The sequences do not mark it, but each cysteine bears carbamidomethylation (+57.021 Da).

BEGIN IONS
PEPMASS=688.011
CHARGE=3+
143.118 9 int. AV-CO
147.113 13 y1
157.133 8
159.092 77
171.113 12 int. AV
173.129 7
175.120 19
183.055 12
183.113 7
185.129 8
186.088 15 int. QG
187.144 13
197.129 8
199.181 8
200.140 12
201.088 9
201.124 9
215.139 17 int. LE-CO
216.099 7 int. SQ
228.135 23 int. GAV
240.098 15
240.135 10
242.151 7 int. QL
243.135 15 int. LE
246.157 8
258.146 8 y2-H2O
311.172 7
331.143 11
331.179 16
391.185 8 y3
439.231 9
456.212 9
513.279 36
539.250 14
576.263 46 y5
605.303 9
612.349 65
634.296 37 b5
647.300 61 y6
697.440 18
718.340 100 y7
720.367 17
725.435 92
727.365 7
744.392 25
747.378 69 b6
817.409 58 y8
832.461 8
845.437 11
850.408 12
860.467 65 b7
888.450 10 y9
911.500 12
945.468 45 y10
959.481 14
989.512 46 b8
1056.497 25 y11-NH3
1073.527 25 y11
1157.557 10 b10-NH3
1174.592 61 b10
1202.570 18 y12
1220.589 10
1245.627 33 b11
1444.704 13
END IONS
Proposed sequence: DRFSQLLEQGAVAAGQDEK (confident)
Calculated mass: 2061.0127 Da
Bond coverage: 12 of 18
Stretches of unproven order: D1-Q5, G15-Q16, D17-E18

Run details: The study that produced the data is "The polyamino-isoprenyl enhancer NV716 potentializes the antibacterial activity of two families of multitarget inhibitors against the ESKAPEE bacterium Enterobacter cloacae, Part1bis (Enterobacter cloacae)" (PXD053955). The material is from Enterobacter cloacae. Experimental condition: strain: ATCC 23355; material: cell lysate; extract: streptavidin enrichment of click-labelled proteins. Enzyme: trypsin. Spectra from Q Exactive Plus. Peaks come from MaxQuant's processed lists, in which most multiply charged fragments are given as 1+.